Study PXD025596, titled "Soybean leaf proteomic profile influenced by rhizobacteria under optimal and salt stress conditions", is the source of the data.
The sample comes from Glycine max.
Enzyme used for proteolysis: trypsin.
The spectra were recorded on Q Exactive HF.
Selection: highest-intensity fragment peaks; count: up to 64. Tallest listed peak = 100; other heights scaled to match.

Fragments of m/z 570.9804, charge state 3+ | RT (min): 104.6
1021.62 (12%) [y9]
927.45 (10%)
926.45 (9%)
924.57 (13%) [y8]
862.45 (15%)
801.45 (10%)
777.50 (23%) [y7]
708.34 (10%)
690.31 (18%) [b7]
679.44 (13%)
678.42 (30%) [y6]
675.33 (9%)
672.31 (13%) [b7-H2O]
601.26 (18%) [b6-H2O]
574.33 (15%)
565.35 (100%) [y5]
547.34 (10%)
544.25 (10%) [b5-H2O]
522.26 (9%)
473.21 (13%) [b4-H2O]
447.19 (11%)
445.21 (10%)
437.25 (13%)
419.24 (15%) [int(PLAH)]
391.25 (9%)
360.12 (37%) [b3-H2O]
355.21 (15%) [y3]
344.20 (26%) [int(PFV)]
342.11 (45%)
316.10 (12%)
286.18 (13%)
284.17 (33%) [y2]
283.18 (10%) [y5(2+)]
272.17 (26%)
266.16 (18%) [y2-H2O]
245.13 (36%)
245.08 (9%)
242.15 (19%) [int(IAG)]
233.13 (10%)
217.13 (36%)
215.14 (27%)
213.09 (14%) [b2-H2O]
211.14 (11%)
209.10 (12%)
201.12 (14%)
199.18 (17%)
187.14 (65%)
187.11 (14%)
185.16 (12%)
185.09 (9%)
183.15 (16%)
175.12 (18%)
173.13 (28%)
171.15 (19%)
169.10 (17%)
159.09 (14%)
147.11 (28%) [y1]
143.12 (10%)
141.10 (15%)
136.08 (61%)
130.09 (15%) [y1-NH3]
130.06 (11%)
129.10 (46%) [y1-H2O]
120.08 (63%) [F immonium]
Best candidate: ETM[Oxidation]IAGAPFVLPLAHK (0.99)
Precursor error: +1.1 ppm
Explained intensity: 45%
Cleavages seen: 8 of 15
Order not shown by the fragments: E1-A7, P12-L13